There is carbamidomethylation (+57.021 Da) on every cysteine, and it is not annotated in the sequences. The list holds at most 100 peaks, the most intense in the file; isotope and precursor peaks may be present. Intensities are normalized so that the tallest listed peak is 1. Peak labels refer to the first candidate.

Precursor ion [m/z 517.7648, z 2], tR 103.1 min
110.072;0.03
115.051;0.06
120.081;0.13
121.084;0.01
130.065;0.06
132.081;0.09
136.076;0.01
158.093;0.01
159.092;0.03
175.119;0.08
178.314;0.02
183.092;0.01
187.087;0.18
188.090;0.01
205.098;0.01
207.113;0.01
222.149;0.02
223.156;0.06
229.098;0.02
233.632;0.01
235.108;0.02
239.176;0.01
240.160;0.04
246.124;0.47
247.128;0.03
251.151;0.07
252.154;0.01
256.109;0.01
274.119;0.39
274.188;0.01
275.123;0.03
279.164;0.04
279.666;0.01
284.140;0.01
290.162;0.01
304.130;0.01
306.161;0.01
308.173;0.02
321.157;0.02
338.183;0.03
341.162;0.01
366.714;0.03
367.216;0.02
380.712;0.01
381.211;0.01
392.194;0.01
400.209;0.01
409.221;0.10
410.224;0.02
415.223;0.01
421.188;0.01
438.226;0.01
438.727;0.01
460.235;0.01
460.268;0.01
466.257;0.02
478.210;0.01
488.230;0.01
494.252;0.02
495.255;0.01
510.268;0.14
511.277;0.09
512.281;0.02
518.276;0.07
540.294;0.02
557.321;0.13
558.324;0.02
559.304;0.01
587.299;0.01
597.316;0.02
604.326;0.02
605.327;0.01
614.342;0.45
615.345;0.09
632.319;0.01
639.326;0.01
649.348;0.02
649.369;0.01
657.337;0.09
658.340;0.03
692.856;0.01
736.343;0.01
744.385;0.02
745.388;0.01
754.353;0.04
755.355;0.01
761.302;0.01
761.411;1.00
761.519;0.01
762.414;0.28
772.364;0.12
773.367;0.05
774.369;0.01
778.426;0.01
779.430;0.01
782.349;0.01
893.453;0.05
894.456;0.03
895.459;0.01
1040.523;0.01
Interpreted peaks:
- y1, 175.119
- y2, 274.188
- y3, 460.268
- y4, 557.321
- y4(2+), 279.164
- y5, 614.342
- y6, 761.411
- b2, 274.119
- b3, 421.188
- b4, 478.210
- y1-17, 158.093
- y4-17, 540.294
- y5-17, 597.316
- y6-17, 744.385
- b2-18, 256.109
- a2, 246.124
- internal FG, 205.098
- internal PW, 284.140
- internal GPW, 341.162
- internal WFGP, 488.230
- F immonium, 120.081
- W immonium, 159.092
- F immonium isotope, 121.084
- a2 isotope, 247.128
- b2 isotope, 275.123
- y4(2+) isotope, 279.666
- y4 isotope, 558.324
- y5 isotope, 615.345
- y6-17 isotope, 745.388
- y6 isotope, 762.414
Putative IDs:
- SWFGPWVR [98%]
Mass error: +1.6 ppm
Matched intensity: 62%
Bonds covered: 6 of 7
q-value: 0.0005
Species: Homo sapiens
Cleavage: one end was not made by the enzyme

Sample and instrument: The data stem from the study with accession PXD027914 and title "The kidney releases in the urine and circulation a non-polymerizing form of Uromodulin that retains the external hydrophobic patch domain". Sample from Homo sapiens. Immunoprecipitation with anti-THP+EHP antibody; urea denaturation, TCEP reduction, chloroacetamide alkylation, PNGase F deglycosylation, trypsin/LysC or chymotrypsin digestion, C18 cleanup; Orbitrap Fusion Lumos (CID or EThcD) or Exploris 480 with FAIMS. Experimental condition: method: Orbitrap Fusion Lumos, trypsin digest, EThcD. Protease for the digest: trypsin. Note that fragmentation was by HCD.